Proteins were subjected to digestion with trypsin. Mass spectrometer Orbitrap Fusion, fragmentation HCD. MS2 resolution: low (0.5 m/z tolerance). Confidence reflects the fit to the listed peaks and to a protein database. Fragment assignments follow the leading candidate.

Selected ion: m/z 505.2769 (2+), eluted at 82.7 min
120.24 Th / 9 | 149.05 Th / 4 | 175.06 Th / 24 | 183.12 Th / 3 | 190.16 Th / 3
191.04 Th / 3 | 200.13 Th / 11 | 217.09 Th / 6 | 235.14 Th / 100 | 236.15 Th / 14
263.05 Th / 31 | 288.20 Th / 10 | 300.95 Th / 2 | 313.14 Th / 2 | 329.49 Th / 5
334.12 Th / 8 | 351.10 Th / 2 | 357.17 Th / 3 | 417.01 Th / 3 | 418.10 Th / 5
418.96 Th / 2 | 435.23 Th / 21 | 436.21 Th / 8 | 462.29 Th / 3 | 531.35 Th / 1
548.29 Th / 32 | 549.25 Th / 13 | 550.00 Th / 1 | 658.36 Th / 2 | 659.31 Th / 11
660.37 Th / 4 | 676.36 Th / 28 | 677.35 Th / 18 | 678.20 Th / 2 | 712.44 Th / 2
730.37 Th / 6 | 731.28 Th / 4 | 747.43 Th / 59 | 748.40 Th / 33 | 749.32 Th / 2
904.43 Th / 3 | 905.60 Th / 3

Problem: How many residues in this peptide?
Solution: Length: 8 residues.

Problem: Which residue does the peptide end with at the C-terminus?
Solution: R = arginine.

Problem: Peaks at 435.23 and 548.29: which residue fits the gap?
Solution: The separation is 113.06, consistent with leucine or isoleucine (L/I) at residue mass 113.08.

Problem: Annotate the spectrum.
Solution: 175.06 y1 +R | 288.20 y2 +L | 435.23 y3 +F | 548.29 y4 +I | 676.36 y5 +Q | 747.43 y6 +A | 263.05 b2 +DF | 334.12 b3 +A | 462.29 b4 +Q | 658.36 y5-18 | 659.31 y5-17 | 730.37 y6-17 | 235.14 a2 | 120.24 F immonium | 436.21 y3 isotope | 549.25 y4 isotope | 660.37 y5-17 isotope | 748.40 y6 isotope

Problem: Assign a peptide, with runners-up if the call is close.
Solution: DFAQIFLR, probability 0.99

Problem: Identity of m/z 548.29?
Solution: The m/z 548.29 peak is y4, meaning the last 4 residues (IFLR), charge 1+.

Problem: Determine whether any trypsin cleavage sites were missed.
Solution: Missed cleavages: none.